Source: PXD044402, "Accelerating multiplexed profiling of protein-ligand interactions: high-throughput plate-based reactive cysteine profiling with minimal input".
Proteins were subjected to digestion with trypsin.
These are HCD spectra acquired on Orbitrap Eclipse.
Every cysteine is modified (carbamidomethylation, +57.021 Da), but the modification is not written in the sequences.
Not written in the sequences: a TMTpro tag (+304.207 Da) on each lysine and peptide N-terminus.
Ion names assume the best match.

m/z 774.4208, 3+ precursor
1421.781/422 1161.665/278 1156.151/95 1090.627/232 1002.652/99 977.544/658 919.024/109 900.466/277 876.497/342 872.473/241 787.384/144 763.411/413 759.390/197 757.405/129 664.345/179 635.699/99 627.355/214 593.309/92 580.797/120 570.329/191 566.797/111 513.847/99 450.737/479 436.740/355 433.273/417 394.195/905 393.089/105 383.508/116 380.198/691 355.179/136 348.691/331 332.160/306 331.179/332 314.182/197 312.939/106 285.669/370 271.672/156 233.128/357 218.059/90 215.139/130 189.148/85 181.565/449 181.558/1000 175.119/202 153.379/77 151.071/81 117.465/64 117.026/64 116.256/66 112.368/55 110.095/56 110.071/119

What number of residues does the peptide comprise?
Residues: 18.

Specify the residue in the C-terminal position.
R = arginine.

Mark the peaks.
175.119: y1
593.309: y5
664.345: y6
763.411: y7
876.497: y8
977.544: y9
1090.627: y10
1161.665: y11
1421.781: y13
433.273: b1
570.329: b2
285.669: b2++
627.355: b3
314.182: b3++
787.384: b4
394.195: b4++
900.466: b5
450.737: b5++
580.797: b7++
759.390: a4
872.473: a5
215.139: internal IT
218.059: internal GC
332.160: internal PYA
110.071: H immonium

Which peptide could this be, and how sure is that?
  QHGCLPYAITIVASMTVR - 99%

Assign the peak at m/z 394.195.
mz=394.195; ion=b4++; description=the first 4 residues (QHGC), charge 2+

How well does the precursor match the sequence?
The theoretical value, m/z 774.4192, yields a relative error of +2.1 ppm.

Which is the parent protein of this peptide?
Probable ATP-dependent RNA helicase DHX37 (DHX37, Q8IY37), residues 793 to 810.